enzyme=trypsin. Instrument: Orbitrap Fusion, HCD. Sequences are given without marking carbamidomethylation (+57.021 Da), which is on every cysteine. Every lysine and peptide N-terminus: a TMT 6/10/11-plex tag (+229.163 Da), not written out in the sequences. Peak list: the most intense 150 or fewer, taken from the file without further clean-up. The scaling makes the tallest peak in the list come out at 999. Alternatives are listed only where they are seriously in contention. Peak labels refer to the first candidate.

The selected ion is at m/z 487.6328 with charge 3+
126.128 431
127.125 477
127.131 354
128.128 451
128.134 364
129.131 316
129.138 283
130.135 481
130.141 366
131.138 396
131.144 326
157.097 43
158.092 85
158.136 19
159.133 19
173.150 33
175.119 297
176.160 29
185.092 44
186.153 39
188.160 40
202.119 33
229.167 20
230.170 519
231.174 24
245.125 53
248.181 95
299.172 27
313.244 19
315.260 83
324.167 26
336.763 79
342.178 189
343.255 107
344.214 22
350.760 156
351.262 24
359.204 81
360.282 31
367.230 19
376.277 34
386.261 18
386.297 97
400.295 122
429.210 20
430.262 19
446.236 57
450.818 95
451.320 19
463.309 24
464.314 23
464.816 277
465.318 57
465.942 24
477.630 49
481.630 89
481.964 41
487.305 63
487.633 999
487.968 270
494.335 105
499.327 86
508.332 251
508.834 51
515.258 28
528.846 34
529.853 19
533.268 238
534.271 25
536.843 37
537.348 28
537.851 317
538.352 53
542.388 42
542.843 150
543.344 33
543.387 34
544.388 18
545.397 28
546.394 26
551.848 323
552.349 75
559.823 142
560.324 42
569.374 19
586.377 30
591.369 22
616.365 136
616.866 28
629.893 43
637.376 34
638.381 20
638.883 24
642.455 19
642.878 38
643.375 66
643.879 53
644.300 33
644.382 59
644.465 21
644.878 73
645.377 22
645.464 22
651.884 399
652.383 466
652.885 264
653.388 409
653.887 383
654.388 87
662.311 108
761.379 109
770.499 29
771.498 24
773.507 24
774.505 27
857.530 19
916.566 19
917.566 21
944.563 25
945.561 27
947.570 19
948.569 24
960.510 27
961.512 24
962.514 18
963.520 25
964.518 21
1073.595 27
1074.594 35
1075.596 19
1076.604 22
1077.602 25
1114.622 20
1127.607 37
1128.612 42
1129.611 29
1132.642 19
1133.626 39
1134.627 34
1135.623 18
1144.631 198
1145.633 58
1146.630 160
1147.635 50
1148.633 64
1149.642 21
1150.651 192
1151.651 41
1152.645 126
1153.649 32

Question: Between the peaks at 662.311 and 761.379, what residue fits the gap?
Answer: For a gap of 99.068, the match is valine (V), with residue mass 99.068.

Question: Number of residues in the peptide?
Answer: 9 amino acid residues.

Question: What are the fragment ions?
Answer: 175.119 (y1 +R), 359.204 (y3 +PS), 446.236 (y4 +S), 533.268 (y5 +S), 662.311 (y6 +E), 761.379 (y7 +V), 559.823 (y8 2+ +K), 343.255 (b1 +L), 350.760 (b2 2+ +K), 400.295 (b3 2+ +V), 464.816 (b4 2+ +E), 508.332 (b5 2+ +S), 551.848 (b6 2+ +S), 158.092 (y1-NH3), 245.125 (y2-NH3), 342.178 (y3-NH3), 429.210 (y4-NH3), 515.258 (y5-H2O), 644.300 (y6-H2O), 499.327 (b5-H2O 2+), 542.843 (b6-H2O 2+), 591.369 (b7-H2O 2+), 315.260 (a1), 481.630 (precursor-H2O 3+), 487.633 (precursor 3+), 586.377 (int. KVE), 230.170 (cleaved tag), 126.128 (reporter ion), 127.125 (reporter ion), 127.131 (reporter ion), 128.128 (reporter ion), 128.134 (reporter ion), 129.131 (reporter ion), 129.138 (reporter ion), 130.135 (reporter ion), 130.141 (reporter ion), 131.138 (reporter ion), 131.144 (reporter ion), 231.174 (cleaved tag iso1), 351.262 (b2 2+ iso1), 465.318 (b4 2+ iso1), 481.964 (precursor-H2O 3+ iso1), 487.968 (precursor 3+ iso1), 508.834 (b5 2+ iso1), 534.271 (y5 iso1), 543.344 (b6-H2O 2+ iso1), 552.349 (b6 2+ iso1), 560.324 (y8 2+ iso1)

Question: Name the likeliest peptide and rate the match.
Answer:
#1 LKVESSPSR	confident

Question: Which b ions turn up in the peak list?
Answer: b1, b2, b3, b4, b5 and b6.

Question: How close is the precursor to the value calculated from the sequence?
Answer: theoretical_mz=487.6328; error=+0.1 ppm.

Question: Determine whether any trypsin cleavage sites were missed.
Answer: Yes; the enzyme missed 1, after K2.